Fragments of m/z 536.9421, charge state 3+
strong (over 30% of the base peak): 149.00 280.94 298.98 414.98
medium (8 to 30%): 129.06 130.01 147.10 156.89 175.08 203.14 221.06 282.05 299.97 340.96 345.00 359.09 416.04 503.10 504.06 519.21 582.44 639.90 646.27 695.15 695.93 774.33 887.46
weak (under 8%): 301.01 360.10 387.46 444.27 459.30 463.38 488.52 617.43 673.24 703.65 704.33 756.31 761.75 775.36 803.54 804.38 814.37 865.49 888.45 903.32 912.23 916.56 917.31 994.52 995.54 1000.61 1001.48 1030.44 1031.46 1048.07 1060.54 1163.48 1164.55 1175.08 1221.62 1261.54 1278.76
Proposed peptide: SDQDYLLKDGDLVK
Est. probability: 0.99
Precursor error: +0.1 ppm
Share of listed intensity explained: 26%
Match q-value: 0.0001
Measured neutral mass: 1607.804 Da
Peak labels:
129.06 y1-H2O+
147.10 y1+
175.08 a2+
203.14 b2+
359.09 y3+
360.10 y3+ 13C
444.27 y8++
582.44 y10++
639.90 y11++
646.27 y6+
673.24 b12-H2O++
774.33 y7+
775.36 y7+ 13C
887.46 y8+
888.45 y8+ 13C
1000.61 y9+
1001.48 y9+ 13C
1163.48 y10+
1164.55 y10+ 13C
1278.76 y11+

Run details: This sample is of Xenopus laevis origin. Recorded for this sample: material: egg extract; extract: biotinylated H3.3 N-terminal tail peptide pull-down, streptavidin beads. Protease: trypsin. Note that the data were acquired on Orbitrap Fusion with HCD fragmentation. MS2 resolution: low (0.5 m/z tolerance).